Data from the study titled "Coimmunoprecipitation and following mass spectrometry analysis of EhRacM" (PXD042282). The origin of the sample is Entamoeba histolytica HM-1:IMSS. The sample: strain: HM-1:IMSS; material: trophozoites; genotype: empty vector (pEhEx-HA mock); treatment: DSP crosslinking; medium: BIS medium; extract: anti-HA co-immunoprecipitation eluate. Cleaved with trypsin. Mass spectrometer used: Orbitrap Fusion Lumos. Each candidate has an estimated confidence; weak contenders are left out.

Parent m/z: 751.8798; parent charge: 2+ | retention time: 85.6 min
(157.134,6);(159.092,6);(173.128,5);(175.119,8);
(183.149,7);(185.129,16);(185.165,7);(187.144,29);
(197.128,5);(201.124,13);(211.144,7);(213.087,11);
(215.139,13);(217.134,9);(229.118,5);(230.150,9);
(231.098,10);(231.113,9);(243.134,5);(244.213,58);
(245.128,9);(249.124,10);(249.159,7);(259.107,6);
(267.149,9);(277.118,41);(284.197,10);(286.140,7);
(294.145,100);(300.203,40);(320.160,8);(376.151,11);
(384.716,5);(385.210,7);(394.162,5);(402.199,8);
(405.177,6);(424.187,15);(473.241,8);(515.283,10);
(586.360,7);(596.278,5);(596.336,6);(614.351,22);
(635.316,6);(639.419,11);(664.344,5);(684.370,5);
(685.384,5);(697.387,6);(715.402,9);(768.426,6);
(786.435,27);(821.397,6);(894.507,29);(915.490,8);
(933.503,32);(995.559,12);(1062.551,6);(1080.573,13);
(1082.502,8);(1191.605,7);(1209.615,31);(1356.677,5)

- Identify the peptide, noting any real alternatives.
  TKGDLVTAFFEFQ
Match confidence: secure
Also possible: none close

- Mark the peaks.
  173.128 [internal VT-CO]; 201.124 [internal VT]; 229.118 [internal DL]; 230.150 [b2]; 277.118 [y2-NH3]; 286.140 [internal GDL]; 294.145 [y2]; 320.160 [internal TAF]; 384.716 [b8-H2O²⁺]; 385.210 [b8-NH3²⁺]; 402.199 [b4]; 405.177 [y3-H2O]; 424.187 [internal FFE]; 515.283 [b5]; 586.360 [a6]; 596.336 [b6-H2O]; 614.351 [b6]; 697.387 [b7-H2O]; 715.402 [b7]; 768.426 [b8-H2O]; 786.435 [b8]; 915.490 [b9-H2O]; 933.503 [b9]; 1080.573 [b10]; 1191.605 [b11-H2O]; 1209.615 [b11]; 1356.677 [b12]

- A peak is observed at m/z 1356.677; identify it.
  The peak at m/z 1356.677 is the ion b12, which here means the first 12 residues (TKGDLVTAFFEF), charge 1+.